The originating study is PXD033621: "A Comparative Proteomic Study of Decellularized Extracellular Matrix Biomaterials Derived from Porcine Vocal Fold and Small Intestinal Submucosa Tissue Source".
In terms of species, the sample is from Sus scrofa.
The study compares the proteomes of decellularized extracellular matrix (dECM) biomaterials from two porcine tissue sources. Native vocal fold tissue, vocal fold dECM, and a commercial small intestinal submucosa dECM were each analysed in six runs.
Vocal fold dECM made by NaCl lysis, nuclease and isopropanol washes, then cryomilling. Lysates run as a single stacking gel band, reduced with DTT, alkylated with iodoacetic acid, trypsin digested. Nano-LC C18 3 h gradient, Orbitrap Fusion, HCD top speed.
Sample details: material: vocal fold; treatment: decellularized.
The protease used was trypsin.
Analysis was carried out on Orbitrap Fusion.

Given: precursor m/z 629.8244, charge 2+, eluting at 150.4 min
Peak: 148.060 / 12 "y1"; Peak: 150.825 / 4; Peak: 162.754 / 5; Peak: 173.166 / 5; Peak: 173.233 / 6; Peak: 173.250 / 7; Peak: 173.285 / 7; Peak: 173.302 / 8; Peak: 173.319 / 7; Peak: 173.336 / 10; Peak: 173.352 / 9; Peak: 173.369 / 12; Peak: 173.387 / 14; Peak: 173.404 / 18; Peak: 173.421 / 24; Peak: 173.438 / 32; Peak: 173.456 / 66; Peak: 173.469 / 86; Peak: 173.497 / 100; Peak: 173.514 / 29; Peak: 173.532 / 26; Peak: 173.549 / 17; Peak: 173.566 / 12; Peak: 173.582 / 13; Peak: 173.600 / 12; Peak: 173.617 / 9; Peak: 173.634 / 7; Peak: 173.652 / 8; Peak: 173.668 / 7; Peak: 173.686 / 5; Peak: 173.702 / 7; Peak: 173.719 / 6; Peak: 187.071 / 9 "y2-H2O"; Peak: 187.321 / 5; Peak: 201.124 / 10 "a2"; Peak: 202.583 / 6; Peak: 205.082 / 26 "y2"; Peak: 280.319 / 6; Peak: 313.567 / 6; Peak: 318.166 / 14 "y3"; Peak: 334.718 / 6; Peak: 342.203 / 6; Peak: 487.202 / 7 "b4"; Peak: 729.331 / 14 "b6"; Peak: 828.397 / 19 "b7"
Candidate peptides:
#1 DLEELEVILGE	0.99
Modifications: none | Elemental formula: C55H91N11O22 | Theoretical neutral mass: 1257.6340 Da | Precursor error: +0.2 ppm | Share of listed intensity explained: 15% | Bonds covered: 6 of 10 | Neutral mass: 1257.634 Da | Stretches of unproven order: D1-E4, L5-E6